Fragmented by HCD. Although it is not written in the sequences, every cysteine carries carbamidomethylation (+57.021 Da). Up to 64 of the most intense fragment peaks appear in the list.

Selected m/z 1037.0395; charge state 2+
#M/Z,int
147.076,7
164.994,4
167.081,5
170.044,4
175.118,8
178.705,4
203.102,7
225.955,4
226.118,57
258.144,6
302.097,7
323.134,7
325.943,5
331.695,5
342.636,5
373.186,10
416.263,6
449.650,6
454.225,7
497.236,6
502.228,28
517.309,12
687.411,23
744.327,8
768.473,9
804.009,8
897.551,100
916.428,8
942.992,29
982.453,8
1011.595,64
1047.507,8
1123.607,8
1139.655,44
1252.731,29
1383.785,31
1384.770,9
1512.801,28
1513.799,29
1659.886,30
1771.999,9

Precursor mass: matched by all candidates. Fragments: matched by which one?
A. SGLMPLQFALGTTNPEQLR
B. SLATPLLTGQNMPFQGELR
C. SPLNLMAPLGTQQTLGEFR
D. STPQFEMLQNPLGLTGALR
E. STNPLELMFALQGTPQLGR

STPQFEMLQNPLGLTGALR, option D. How many b and y ions match? 3 for A, 1 for B, 1 for C, 12 for D and 2 for E.

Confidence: 99%
Peak identities: 897.551: y9, 1011.595: y10, 226.118: internal-PQ, 1139.655: y11, 1383.785: y13, 1659.886: y15, 1513.799: y14 M+1, 1252.731: y12, 942.992: y17^2+, 502.228: internal-PQFE, 1512.801: y14, 687.411: y7, 517.309: y5, 373.186: internal-PQF, 916.428: b8-H2O, 175.118: y1, 416.263: y4, 258.144: a3